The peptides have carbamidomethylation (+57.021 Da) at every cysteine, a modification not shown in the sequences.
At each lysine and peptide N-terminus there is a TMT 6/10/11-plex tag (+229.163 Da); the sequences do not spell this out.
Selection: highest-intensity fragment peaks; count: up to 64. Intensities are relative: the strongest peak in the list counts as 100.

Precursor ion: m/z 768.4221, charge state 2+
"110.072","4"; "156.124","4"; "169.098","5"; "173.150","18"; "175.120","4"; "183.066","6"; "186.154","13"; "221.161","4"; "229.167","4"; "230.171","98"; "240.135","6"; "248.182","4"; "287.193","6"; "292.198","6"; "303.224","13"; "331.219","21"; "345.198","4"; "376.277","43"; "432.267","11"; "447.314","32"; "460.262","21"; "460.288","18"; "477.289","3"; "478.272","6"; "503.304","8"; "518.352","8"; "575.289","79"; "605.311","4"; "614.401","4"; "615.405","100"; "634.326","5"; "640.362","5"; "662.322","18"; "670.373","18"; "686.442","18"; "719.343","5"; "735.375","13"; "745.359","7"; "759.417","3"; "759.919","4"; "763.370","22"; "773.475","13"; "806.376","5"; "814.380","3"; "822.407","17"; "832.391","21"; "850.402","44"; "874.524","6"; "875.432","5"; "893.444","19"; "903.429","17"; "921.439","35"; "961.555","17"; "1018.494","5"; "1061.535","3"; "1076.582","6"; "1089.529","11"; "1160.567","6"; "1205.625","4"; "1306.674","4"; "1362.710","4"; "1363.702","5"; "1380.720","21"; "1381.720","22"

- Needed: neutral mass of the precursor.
  Neutral mass = 2 × (m/z − 1.00728) = 1534.830 Da.

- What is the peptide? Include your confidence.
  TEN(+0.98)STSAPAAK [99%]

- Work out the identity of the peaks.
  169.098 → int AP
230.171 → tag ion
240.135 → int APA
303.224 → a1
331.219 → b1
376.277 → y1
432.267 → a2
447.314 → y2
460.262 → b2
518.352 → y3
575.289 → b3
615.405 → y4
634.326 → a4
662.322 → b4
686.442 → y5
735.375 → a5
745.359 → b5-H2O
759.417 → prec-H2O++
759.919 → prec-H2O++ 13C
763.370 → b5
773.475 → y6
822.407 → a6
832.391 → b6-H2O
850.402 → b6
874.524 → y7
893.444 → a7
903.429 → b7-H2O
921.439 → b7
961.555 → y8
1018.494 → b8
1061.535 → a9
1076.582 → y9
1089.529 → b9
1160.567 → b10
1205.625 → y10

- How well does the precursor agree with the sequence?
  Theoretical m/z = 768.4195, thus error = +3.4 ppm.